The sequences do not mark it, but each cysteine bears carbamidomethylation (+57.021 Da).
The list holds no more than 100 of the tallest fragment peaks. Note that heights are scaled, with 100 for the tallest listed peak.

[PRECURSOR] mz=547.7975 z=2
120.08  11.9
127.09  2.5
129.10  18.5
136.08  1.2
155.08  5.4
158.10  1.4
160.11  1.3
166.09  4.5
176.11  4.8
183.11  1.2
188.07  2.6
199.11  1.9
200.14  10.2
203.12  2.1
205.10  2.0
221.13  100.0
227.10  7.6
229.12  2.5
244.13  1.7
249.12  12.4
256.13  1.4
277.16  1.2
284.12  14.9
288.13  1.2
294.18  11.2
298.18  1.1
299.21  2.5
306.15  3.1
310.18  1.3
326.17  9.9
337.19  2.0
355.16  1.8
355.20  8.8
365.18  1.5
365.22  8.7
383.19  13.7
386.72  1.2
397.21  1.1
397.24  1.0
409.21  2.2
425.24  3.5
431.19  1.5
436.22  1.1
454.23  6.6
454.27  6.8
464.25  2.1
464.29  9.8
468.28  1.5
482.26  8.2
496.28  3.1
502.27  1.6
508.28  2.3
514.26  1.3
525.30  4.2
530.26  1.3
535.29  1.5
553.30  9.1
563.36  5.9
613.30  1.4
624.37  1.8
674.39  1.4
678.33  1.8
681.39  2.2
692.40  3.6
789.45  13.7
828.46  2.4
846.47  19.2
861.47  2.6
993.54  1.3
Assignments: [(120.08, "immonium F"), (127.09, "int(GP-28)"), (155.08, "int(GP)"), (166.09, "y1"), (199.11, "int(PE-28)"), (200.14, "int(AK)"), (205.10, "int(FG)"), (221.13, "a2"), (227.10, "int(PE)"), (229.12, "int(EV)"), (249.12, "b2"), (277.16, "y2-17"), (284.12, "int(GPE)"), (288.13, "b3-18"), (294.18, "y2"), (299.21, "int(VAK)"), (306.15, "b3"), (326.17, "int(PEV)"), (365.22, "y3"), (383.19, "int(GPEV)"), (386.72, "y7-17^2"), (425.24, "int(PEVV)"), (431.19, "int(FGPE)"), (464.29, "y4"), (496.28, "int(PEVVA)"), (563.36, "y5"), (613.30, "b6-18"), (624.37, "int(PEVVAK)"), (674.39, "y6-18"), (692.40, "y6"), (789.45, "y7"), (828.46, "y8-18"), (846.47, "y8"), (993.54, "y9")]
Call: TFGPEVVAKF (confidence 0.99)
Modified residues: none
Share of listed intensity explained: 73%
Bond coverage: 9 of 9
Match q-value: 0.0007
Protein match: Serine/threonine-protein phosphatase PP1-beta (gsp-2, P48727)
Protein positions: 225-234
Taxon: Caenorhabditis elegans
Observed mass: 1093.580 Da
Stretches of unproven order: none

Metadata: The sample comes from Caenorhabditis elegans. Meiotic nuclei isolated from young adults; anti-HA immunoprecipitation of SYP-4::HA, SDS-PAGE, in-gel trypsin or chymotrypsin digestion; nanoLC C18 (HSS T3) coupled to Orbitrap Fusion Lumos, positive mode, data-dependent MS/MS; Mascot search with phospho (STY). Digested with chymotrypsin.